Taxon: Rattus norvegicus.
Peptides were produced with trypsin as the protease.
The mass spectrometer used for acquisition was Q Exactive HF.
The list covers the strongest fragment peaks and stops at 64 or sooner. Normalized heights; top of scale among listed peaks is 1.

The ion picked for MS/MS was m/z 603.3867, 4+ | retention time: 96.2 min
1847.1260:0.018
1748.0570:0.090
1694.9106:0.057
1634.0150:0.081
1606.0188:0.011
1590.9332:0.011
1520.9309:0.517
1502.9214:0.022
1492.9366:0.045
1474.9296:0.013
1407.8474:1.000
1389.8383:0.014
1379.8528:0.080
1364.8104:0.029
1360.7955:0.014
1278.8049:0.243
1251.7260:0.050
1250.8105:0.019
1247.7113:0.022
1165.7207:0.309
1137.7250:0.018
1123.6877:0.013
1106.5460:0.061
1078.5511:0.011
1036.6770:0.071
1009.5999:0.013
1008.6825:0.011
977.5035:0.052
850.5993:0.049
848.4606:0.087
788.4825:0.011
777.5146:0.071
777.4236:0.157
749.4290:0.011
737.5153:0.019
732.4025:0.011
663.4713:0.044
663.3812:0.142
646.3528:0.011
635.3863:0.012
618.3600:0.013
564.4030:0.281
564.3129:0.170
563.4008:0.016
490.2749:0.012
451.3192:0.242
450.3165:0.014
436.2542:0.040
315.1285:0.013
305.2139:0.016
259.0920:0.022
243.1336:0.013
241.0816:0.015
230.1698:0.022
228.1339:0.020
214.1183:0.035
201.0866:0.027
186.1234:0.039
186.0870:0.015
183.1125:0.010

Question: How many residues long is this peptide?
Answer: Residue count: 12.

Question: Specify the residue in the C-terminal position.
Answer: Lysine (K).

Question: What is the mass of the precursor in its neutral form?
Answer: In daltons, 2409.518, from (m/z − 1.00728) × 4.

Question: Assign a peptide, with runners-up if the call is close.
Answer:
#1 (tmtpro)-K(tmtpro)IWELELINVLK(tmtpro) [99%]

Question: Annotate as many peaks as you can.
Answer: 186.1234 int(NV-CO) | 214.1183 int(NV) | 228.1339 int(IN) | 243.1336 int(EL) | 305.2139 tag ion | 451.3192 y1 | 564.4030 y2 | 663.4713 y3 | 737.5153 b1 | 777.5146 y4 | 850.5993 b2 | 1008.6825 a3 | 1036.6770 b3 | 1137.7250 a4 | 1165.7207 b4 | 1250.8105 a5 | 1278.8049 b5 | 1379.8528 a6 | 1389.8383 b6-H2O | 1407.8474 b6 | 1492.9366 a7 | 1502.9214 b7-H2O | 1520.9309 b7 | 1606.0188 a8 | 1634.0150 b8 | 1748.0570 b9 | 1847.1260 b10

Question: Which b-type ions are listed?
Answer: b1, b2, b3, b4, b5, b6, b7, b8, b9 and b10.

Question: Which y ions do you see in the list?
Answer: y1, y2, y3 and y4.